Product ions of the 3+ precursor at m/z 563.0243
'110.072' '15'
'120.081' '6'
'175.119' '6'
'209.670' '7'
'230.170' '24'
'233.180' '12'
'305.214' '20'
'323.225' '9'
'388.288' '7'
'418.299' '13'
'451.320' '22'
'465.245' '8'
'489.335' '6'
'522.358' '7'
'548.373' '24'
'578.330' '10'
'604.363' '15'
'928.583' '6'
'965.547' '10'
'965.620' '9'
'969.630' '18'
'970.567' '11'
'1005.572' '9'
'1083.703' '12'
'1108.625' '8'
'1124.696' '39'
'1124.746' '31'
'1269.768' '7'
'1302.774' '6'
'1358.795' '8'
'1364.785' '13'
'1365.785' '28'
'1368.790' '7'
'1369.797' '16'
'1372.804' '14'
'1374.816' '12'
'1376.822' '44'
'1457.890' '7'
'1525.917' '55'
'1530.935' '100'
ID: (+304.21)-LADK(+304.21)EAK(+304.21)
Estimated confidence: 85%
Also possible: none of these (confidence 15%)
Modifications: a TMTpro tag on the N-terminus, a TMTpro tag on K4 and a TMTpro tag on K7
Calculated mass: 1686.0498 Da
Intensity explained: 15%
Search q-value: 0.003
From protein: peptidylprolyl isomerase (FKBP4, A0A9F2RA69)
Neutral mass: 1686.051 Da
Order not fixed by the main ion series: K4-E5
Explained peaks: 305.214: cleaved tag, 418.299: b1, 451.320: y1, 489.335: b2, 522.358: y2, 604.363: b3, 1083.703: y4, 1269.768: y6

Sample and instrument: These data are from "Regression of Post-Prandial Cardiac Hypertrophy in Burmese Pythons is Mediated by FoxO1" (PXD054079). The sample derives from Python bivittatus. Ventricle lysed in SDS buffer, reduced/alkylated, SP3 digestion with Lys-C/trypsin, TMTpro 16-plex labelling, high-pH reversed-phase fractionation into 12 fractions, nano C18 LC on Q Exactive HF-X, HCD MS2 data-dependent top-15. Sample conditions: material: heart ventricle tissue; mixed: pooled feeding timepoints (TMT multiplex). The protease used was trypsin. What were the spectra measured on? Q Exactive HF-X. The software merged each recognised isotope cluster into one peak at charge 1.